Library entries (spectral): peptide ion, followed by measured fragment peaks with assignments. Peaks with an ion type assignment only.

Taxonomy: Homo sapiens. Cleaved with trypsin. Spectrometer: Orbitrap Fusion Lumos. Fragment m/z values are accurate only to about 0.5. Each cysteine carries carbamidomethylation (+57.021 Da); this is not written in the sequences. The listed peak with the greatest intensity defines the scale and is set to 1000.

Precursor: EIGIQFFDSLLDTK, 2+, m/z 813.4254
1) 120.08	1000 immonium F
2) 129.09	939 y1-18
3) 147.10	339 y1
4) 215.21	764 a2
5) 243.13	315 b2
6) 300.16	457 b3
7) 363.17	297 y3
8) 395.27	335 b4-18
9) 676.42	289 y6
10) 791.38	472 y7
11) 804.52	378 parent-18^2+
12) 938.51	412 y8
13) 950.60	316 b8
14) 1085.60	914 y9
15) 1086.57	342 y9 isotope
16) 1213.59	422 y10
17) 1214.52	381 y10 isotope
Reliability: very strong

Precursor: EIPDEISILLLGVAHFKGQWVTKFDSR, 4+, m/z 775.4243
1) 120.07	334 immonium F
2) 215.10	1000 a2
3) 243.15	268 b2
4) 262.12	498 y2
5) 455.30	266 b4
6) 524.26	248 y4
7) 735.00	520 y19^3+
8) 753.49	346 y6
9) 818.55	330 y13^2+
10) 854.11	344 y14^2+
11) 865.70	392 b16-18^2+
12) 903.56	303 y15^2+
13) 908.41	264 b24^3+
14) 932.25	750 y16^2+
15) 953.24	933 y25^3+
16) 988.72	554 y17^2+
17) 992.55	382 b9-18
18) 1045.22	504 y18^2+
19) 1101.83	389 y19^2+
20) 1201.88	550 y21^2+
Reliability: very strong

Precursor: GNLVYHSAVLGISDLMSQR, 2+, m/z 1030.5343
1) 136.09	311 immonium Y
2) 172.09	408 b2
3) 174.99	426 y1
4) 285.13	1000 b3
5) 366.16	381 b4-18
6) 384.26	278 b4
7) 390.17	233 y3
8) 634.34	739 y5
9) 684.29	340 b6
10) 757.60	623 y14^2+
11) 771.49	247 b7
12) 836.37	374 y7
13) 838.95	303 y15^2+
14) 941.40	322 b9
15) 942.45	225 b9 isotope
16) 1006.46	898 y9
17) 1007.54	413 y9 isotope
18) 1021.97	393 parent-18^2+
19) 1119.55	728 y10
20) 1120.61	324 y10 isotope
21) 1218.66	258 y11
22) 1219.77	229 y11 isotope
23) 1289.66	537 y12
24) 1290.61	443 y12 isotope
25) 1376.70	614 y13
26) 1377.65	357 y13 isotope
27) 1513.70	376 y14
Reliability: very strong